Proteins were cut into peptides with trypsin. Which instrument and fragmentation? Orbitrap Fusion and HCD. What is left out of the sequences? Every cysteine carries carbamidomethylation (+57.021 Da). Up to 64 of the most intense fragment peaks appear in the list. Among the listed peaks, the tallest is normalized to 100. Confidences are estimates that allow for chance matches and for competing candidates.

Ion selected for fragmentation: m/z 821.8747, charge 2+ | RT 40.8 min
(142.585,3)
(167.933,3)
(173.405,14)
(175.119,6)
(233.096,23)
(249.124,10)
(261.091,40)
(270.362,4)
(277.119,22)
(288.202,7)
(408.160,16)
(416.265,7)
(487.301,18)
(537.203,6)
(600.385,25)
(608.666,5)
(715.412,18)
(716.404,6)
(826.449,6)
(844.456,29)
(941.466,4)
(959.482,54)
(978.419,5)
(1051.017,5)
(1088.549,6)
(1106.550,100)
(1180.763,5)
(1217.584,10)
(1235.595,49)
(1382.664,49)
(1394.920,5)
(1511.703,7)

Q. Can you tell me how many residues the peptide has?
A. 13 residues in total.

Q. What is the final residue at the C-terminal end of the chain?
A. R (arginine).

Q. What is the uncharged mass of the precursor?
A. 1641.735 Da [(m/z − 1.00728) × 2].

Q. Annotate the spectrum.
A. y1 at 175.12; a2 at 233.10; internal EF-28 at 249.12; b2 at 261.09; internal EF at 277.12; y2 at 288.20; b3 at 408.16; y3 at 416.27; y4 at 487.30; b4 at 537.20; y5 at 600.39; y6 at 715.41; y7-18 at 826.45; y7 at 844.46; y8-18 at 941.47; y8 at 959.48; y9-18 at 1088.55; y9 at 1106.55; y10-18 at 1217.58; y10 at 1235.60; y11 at 1382.66; y12 at 1511.70

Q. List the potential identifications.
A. MEFEFDEDLAQLR
Confidence: near certain, 99%

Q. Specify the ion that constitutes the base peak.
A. m/z 1106.550 represents y9, namely the last 9 residues (FDEDLAQLR), charge 1+.

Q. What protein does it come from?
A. Acyl-CoA dehydrogenase (mmgC3, A0A0D8FUZ2), residues 1 to 13.

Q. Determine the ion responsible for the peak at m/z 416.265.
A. m/z 416.265 = y3; the last 3 residues (QLR), charge 1+.